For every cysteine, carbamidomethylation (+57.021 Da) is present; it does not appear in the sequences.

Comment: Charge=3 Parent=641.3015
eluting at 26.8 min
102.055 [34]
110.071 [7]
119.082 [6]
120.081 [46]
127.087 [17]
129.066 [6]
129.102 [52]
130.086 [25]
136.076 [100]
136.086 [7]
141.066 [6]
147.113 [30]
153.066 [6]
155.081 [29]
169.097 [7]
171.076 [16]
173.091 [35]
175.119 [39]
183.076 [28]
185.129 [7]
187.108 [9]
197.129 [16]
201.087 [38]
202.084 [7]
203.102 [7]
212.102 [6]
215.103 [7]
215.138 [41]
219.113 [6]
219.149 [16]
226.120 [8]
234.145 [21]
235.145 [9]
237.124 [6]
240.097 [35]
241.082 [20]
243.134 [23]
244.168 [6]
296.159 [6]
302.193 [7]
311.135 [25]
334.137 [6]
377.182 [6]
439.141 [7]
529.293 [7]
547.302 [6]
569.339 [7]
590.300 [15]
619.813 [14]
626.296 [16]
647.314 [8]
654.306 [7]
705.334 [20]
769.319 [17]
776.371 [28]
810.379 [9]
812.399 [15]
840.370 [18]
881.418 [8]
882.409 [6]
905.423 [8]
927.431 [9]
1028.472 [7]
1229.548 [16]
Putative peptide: ELSTYVSNTDSVEHANR (90%)
Modified residues: none | Calculated mass: 1920.8813 Da | Backbone bonds with an ion: 7 of 16 | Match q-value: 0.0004 | Protein: Uncharacterized protein (PHATRDRAFT_42505, B7FRI6) | Location: 404-420 | Organism: Phaeodactylum tricornutum | Measured neutral mass: 1920.883 Da
Annotated peaks:
| m/z | ion |
|---|---|
| 136.076 | Y immonium |
| 215.138 | a2 |
| 175.119 | y1 |
| 102.055 | a1 |
| 243.134 | b2 |
| 626.296 | y5 |
| 1229.548 | y11 |
| 812.399 | y7 |
| 927.431 | y8 |
| 1028.472 | y9 |
| 110.071 | H immonium |

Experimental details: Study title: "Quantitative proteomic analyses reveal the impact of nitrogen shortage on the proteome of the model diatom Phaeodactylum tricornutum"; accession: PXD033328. In terms of species, the sample is from Phaeodactylum tricornutum. Conditions of this sample: strain: Pt1 CCMP2561; material: cells; time: 7 days. Peptides were generated by digestion with trypsin. Fragment spectra were generated by HCD and measured on Q Exactive HF.